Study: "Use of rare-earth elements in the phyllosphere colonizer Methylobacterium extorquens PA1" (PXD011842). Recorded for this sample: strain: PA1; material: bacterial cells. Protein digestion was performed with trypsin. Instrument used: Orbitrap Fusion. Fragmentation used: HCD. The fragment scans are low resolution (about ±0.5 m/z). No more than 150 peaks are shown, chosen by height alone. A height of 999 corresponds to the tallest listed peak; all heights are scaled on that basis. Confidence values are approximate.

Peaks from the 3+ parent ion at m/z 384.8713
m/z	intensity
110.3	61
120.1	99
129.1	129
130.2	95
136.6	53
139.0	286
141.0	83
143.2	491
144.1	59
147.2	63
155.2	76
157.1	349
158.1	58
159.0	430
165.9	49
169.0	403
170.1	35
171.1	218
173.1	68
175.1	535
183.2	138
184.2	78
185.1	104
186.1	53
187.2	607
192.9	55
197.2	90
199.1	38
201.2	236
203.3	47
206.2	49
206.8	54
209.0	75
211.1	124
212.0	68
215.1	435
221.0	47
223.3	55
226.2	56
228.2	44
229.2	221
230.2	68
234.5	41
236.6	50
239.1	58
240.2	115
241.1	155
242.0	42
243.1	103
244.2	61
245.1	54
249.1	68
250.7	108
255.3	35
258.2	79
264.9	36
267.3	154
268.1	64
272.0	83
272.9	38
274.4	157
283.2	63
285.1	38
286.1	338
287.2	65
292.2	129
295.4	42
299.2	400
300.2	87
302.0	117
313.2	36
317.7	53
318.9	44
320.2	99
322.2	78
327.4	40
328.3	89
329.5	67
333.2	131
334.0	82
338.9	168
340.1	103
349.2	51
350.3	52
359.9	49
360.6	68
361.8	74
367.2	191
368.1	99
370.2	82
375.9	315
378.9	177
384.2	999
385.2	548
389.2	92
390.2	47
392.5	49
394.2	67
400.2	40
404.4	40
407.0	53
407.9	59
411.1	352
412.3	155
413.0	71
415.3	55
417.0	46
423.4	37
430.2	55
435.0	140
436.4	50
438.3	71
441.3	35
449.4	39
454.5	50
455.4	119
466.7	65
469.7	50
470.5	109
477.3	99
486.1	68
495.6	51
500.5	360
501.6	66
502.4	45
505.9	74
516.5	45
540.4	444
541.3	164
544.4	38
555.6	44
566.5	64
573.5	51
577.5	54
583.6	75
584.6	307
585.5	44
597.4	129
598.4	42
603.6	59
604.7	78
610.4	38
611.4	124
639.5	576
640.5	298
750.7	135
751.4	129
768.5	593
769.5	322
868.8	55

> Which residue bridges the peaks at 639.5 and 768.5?
A residue mass of 129.0, that of glutamate (E), matches the observed gap of 129.0.

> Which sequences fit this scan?
VDAVEVEHVR [0.99]

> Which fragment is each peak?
[(157.1, "y1-H2O"), (175.1, "y1"), (187.2, "a2"), (215.1, "b2"), (286.1, "b3"), (320.2, "y5++"), (411.1, "y3"), (469.7, "y8++"), (540.4, "y4"), (541.3, "y4 M+1"), (639.5, "y5"), (640.5, "y5 M+1"), (768.5, "y6"), (769.5, "y6 M+1")]

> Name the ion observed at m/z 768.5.
For m/z 768.5, the assignment is y6: the last 6 residues (EVEHVR), charge 1+.

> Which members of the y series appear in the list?
y1, y3, y4, y5, y6 and y8.

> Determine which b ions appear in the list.
b2 and b3.